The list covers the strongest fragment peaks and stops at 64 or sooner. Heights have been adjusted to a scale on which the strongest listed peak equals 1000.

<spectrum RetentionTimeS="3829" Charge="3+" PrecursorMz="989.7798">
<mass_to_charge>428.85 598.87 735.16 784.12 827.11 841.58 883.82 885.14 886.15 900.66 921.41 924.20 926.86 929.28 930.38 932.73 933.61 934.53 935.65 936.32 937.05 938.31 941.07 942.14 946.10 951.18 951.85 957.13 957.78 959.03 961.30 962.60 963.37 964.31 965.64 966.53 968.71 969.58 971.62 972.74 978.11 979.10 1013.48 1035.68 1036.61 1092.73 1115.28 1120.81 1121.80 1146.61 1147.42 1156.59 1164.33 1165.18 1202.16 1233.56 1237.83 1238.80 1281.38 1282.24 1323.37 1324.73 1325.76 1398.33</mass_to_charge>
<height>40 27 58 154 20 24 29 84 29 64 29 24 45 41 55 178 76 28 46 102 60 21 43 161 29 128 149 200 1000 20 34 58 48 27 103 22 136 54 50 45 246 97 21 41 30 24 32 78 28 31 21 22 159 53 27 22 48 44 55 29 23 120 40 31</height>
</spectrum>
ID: ATFSSM(ox)SGLDSVSDSGEGRGS(ph)PLREVSR (confidence 70%); alternatively ATFSSM(ox)SGLDSVSDS(ph)GEGRGSPLREVSR (confidence 15%); alternatively ATFSSM(ox)SGLDSVSDSGEGRGSPLREVS(ph)R (confidence 10%)
Localization is not certain.
Protein's organism: Mus musculus
Fragment assignments under the best match:
784.12 → y14++
841.58 → y15++
885.14 → y16++
932.73 → y26+++
957.13 → parent-H3PO4+++
978.11 → y18++
1013.48 → b10+
1035.68 → y19++
1115.28 → y22-H3PO4++
1164.33 → y22++
1324.73 → y12-H3PO4+ or y25++
1398.33 → y26++

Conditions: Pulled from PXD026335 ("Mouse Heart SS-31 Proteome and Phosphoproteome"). Taxonomy: Mus musculus. Sample details: material: heart; extract: phosphopeptide enrichment (Fe-IMAC); method: LTQ Orbitrap Velos, CID ion trap MS/MS. Protein digestion was performed with trypsin. Fragmentation: CID. The fragment scans are low resolution (about ±0.5 m/z).